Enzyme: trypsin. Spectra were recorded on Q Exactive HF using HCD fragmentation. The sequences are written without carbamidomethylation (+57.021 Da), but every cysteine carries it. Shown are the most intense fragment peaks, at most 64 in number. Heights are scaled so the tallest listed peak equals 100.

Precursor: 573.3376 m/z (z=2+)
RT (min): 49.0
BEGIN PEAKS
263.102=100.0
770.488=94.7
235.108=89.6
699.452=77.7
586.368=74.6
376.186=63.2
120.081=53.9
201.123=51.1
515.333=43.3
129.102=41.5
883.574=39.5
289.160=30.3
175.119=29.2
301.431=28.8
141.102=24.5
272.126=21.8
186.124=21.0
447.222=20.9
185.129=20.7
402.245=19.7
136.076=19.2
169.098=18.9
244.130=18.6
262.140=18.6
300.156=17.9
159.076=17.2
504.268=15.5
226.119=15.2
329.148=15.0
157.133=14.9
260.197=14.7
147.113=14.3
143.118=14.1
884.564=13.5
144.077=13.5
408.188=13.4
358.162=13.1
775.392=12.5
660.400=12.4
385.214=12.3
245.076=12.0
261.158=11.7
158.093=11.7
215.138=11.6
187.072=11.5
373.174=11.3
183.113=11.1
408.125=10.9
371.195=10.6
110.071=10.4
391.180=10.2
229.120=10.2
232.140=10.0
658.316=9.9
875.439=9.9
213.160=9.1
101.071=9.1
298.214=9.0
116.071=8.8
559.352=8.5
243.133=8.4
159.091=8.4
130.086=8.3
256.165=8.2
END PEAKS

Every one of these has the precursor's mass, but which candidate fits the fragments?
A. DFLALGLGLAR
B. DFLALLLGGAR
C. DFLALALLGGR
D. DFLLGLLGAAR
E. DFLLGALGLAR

DFLALALLGGR, labeled C. b and y ion matches: 8 for A, 8 for B, 12 for C, 5 for D and 5 for E.

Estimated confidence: 99%
Fragment annotation: 120.081 imm(F); 157.133 internal LA-CO; 158.093 y1-NH3; 175.119 y1; 185.129 internal LA; 232.140 y2; 235.108 a2; 256.165 internal ALA; 261.158 internal FL; 263.102 b2; 289.160 y3; 298.214 internal LAL; 376.186 b3; 385.214 y4-NH3; 402.245 y4; 447.222 b4; 515.333 y5; 586.368 y6; 699.452 y7; 770.488 y8; 883.574 y9